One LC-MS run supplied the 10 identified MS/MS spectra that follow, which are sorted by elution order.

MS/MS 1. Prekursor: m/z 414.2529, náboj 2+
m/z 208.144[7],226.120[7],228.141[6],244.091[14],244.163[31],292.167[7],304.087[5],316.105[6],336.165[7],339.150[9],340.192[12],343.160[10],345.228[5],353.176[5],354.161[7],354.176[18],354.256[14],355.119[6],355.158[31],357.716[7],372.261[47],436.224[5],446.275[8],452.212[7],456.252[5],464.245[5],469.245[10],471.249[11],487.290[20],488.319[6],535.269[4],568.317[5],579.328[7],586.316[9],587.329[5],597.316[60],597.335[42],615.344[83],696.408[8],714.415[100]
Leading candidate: IVQDKPK (0.99)
Mods: none; Error: -0.0 ppm; Matched intensity: 57%; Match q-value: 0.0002; Precursor neutral mass: 826.491 Da
Annotation:
244.091 → internal-QD
244.163 → y2
343.160 → internal-VQD
357.716 → y6^2
372.261 → y3
456.252 → b4
469.245 → internal-QDKP
487.290 → y4
597.335 → y5-18
615.344 → y5
696.408 → y6-18
714.415 → y6

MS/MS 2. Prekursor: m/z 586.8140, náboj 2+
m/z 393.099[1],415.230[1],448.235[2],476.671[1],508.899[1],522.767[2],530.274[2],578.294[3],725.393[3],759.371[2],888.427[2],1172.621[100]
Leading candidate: KREPVDMAAR (0.90)
Mods: none; Error: +0.2 ppm; Matched intensity: 91%; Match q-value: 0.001; Precursor neutral mass: 1171.613 Da
Annotation:
448.235 → y4
522.767 → y9^2
725.393 → b6
888.427 → y8
1172.621 → p

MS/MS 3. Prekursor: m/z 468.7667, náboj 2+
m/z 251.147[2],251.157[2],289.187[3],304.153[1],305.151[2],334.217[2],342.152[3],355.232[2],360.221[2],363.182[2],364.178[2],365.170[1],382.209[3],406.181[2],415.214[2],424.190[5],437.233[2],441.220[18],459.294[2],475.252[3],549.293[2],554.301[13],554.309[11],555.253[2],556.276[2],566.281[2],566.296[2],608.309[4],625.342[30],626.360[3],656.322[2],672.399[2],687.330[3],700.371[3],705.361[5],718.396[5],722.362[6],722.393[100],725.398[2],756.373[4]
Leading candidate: TLPALHER (0.99)
Mods: none; Error: -0.0 ppm; Matched intensity: 67%; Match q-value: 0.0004; Precursor neutral mass: 935.519 Da
Annotation:
424.190 → y3-17
441.220 → y3
554.301 → y4
608.309 → y5-17
625.342 → y5
705.361 → y6-17
722.393 → y6

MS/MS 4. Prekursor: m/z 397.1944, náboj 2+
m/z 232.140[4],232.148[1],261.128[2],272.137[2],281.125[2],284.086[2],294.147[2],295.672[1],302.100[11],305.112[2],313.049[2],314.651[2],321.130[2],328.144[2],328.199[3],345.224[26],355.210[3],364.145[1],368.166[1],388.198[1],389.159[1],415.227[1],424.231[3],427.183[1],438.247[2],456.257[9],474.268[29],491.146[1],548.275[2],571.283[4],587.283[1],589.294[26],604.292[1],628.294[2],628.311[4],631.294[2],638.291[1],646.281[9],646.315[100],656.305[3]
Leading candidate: FGDELGR (0.99)
Mods: none; Error: -3.0 ppm; Matched intensity: 78%; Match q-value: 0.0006; Precursor neutral mass: 792.374 Da
Annotation:
232.140 → y2
284.086 → internal-GDE-18
302.100 → internal-GDE
328.199 → y3-17
345.224 → y3
456.257 → y4-18
474.268 → y4
571.283 → y5-18
589.294 → y5
646.315 → y6

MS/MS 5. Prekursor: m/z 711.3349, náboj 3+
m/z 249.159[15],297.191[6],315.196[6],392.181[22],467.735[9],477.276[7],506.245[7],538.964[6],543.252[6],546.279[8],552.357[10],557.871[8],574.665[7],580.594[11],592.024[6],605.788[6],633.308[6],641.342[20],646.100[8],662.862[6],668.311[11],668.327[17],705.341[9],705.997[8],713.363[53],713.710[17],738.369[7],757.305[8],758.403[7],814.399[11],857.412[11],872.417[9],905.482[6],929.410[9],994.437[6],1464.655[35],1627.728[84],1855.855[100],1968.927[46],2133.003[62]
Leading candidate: YLDLYEEDGREEPAHPAK (0.90)
Mods: none; Error: -1.4 ppm; Matched intensity: 50%; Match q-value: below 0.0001; Precursor neutral mass: 2130.983 Da
Annotation:
249.159 → a2
297.191 → y3-18
392.181 → b3
546.279 → y10^2
668.311 → y12^2
668.327 → b5
705.341 → p-18^3
1464.655 → y13
1627.728 → y14
1855.855 → y16
1968.927 → y17

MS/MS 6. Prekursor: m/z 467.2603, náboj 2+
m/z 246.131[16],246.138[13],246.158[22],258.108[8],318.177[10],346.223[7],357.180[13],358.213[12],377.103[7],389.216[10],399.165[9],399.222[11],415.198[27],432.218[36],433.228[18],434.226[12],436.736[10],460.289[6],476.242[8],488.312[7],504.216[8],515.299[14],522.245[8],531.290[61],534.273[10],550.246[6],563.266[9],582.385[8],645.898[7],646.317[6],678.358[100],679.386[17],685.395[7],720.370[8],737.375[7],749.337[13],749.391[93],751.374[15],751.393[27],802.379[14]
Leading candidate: AIAFVADAR (0.99)
Mods: none; Error: -2.1 ppm; Matched intensity: 51%; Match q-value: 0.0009; Precursor neutral mass: 932.506 Da
Annotation:
246.158 → y2
258.108 → internal-ADA
357.180 → internal-VADA
415.198 → y4-17
432.218 → y4
531.290 → y5
678.358 → y6
749.391 → y7

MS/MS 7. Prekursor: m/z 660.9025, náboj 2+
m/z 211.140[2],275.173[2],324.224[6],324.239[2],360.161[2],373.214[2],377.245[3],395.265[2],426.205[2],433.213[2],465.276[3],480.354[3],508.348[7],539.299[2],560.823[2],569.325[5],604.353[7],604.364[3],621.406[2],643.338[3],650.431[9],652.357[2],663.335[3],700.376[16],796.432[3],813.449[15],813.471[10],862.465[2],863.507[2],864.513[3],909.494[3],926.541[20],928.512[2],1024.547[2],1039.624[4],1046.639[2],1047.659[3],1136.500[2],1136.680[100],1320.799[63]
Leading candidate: IAPLIIGRPDQK (0.99)
Mods: none; Error: -1.6 ppm; Matched intensity: 76%; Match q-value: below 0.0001; Precursor neutral mass: 1319.790 Da
Annotation:
275.173 → y2
395.265 → b4
480.354 → a5
508.348 → b5
604.364 → y11^2
650.431 → internal-PLIIGR
700.376 → y6
796.432 → y7-17
813.449 → y7
926.541 → y8
1039.624 → y9
1046.639 → b10
1136.680 → y10
1320.799 → p

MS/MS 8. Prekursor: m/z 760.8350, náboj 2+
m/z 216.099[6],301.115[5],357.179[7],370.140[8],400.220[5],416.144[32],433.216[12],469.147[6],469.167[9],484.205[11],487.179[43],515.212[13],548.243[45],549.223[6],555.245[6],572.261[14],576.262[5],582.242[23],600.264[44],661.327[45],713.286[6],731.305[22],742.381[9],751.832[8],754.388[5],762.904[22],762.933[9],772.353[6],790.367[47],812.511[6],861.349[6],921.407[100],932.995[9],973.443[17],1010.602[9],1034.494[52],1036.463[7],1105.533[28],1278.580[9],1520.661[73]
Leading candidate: DGAGDALMEIDSNGR (0.99)
Mods: none; Error: -1.2 ppm; Matched intensity: 73%; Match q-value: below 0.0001; Precursor neutral mass: 1519.655 Da
Annotation:
216.099 → a3
301.115 → b4
357.179 → internal-GDAL
416.144 → b5
433.216 → y4
469.167 → b6-18
487.179 → b6
548.243 → y5
600.264 → b7
661.327 → y6
731.305 → b8
751.832 → p-18^2
772.353 → y7-18
790.367 → y7
921.407 → y8
1034.494 → y9
1105.533 → y10
1520.661 → p

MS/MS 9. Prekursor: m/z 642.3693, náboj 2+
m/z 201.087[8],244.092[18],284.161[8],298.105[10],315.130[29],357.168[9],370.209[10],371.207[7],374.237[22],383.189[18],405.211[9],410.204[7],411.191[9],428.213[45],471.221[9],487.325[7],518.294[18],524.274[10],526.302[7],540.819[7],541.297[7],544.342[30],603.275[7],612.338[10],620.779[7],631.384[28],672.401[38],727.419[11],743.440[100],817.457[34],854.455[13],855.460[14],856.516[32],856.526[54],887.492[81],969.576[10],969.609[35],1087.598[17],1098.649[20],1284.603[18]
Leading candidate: ANELLAQGLAGVK (0.99)
Mods: none; Error: -0.4 ppm; Matched intensity: 56%; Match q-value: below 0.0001; Precursor neutral mass: 1282.724 Da
Annotation:
244.092 → internal-NE
298.105 → b3-17
315.130 → b3
370.209 → internal-LAQG
374.237 → y4
410.204 → b4-18
411.191 → b4-17
428.213 → b4
487.325 → y5
524.274 → b5-17
540.819 → y11-18^2
541.297 → b5
544.342 → y6
612.338 → b6
672.401 → y7
743.440 → y8
856.526 → y9
969.609 → y10
1098.649 → y11

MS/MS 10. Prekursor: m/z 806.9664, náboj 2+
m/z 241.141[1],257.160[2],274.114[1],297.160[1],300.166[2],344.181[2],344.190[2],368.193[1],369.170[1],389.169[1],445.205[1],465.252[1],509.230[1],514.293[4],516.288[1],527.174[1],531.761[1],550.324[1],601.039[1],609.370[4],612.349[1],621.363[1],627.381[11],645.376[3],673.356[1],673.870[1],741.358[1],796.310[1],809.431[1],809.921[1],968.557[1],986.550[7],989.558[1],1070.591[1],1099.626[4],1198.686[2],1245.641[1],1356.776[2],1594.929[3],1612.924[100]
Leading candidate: KQSAVIPMLWLAQK (0.90)
Mods: none; Error: +0.7 ppm; Matched intensity: 80%; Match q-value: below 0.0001; Precursor neutral mass: 1611.918 Da
Annotation:
257.160 → b2
344.190 → b3
514.293 → b5
550.324 → y9^2
609.370 → b6-18
627.381 → b6
645.376 → y5
968.557 → b9
986.550 → y8
1099.626 → y9
1198.686 → y10
1356.776 → y12
1612.924 → p

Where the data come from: This sample is of Caulobacter vibrioides NA1000 origin. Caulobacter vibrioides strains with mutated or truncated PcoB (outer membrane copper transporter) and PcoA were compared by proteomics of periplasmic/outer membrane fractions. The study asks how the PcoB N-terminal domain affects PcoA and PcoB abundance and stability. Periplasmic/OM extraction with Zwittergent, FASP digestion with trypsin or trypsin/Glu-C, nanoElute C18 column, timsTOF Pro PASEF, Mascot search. Conditions of this sample: strain: NA1000; medium: PYE. Digested with trypsin. Data acquired on timsTOF Pro.